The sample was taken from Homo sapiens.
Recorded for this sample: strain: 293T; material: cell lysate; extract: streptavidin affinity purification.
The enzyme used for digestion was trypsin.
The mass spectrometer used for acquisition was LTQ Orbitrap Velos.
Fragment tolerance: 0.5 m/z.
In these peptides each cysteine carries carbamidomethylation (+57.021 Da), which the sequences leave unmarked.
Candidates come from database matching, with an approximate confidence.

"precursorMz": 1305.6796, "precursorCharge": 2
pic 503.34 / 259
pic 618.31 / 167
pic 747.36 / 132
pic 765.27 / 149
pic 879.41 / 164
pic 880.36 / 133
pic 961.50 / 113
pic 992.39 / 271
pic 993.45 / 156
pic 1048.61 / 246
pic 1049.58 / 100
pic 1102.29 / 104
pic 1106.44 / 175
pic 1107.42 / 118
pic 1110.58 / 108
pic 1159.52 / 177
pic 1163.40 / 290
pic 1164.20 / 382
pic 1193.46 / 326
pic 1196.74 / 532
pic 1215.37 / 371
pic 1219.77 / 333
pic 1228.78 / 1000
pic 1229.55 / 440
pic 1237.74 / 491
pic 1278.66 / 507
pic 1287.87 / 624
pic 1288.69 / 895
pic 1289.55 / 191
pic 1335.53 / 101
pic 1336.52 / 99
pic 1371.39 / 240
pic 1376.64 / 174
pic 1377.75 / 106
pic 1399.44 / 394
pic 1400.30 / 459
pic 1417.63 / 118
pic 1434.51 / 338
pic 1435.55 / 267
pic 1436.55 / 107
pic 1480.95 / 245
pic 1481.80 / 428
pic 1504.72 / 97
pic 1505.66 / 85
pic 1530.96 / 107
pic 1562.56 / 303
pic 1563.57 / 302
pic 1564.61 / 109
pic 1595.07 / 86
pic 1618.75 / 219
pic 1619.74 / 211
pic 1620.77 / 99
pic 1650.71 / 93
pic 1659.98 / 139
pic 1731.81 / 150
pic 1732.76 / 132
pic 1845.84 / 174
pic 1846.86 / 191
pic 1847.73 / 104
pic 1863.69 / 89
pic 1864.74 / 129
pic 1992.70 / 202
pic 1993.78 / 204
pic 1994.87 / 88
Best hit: HFGEFFNLNQTVQSTIEDIK[+8.0142]VK[+8.0142]
Confidence in the match: 99%
Modified residues: a heavy SILAC label on K20 and a heavy SILAC label on K22
Elemental formula: C106[13C]12H180N26[15N]4O36
Calculated monoisotopic mass: 2609.3461 Da
Bond coverage: 13 of 21
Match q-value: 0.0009
Source protein: Interferon-induced GTP-binding protein Mx2 (MX2, P20592)
Residues: 538-559
Observed mass: 2609.345 Da
Peak labels:
y4 503.34
y6 747.36
y8 961.50
y9 1048.61
y12 1376.64
y13 1504.72
y14 1618.75
y15 1731.81
b6 765.27
b7 879.41
b8 992.39
b9 1106.44
b11 1335.53
b12 1434.51
b13 1562.56
b16 1863.69
b17 1992.70
b21(2+) 1228.78
y10-17 1159.52
b12-17 1417.63
y5 or b5 618.31
y16 or b16-18 1845.84
b8 iso1 993.45
y9 iso1 1049.58
b9 iso1 1107.42
b11 iso1 1336.52
y12 iso1 1377.75
b12 iso1 1435.55
y13 iso1 1505.66
b13 iso1 1563.57
y14 iso1 1619.74
b17 iso1 1993.78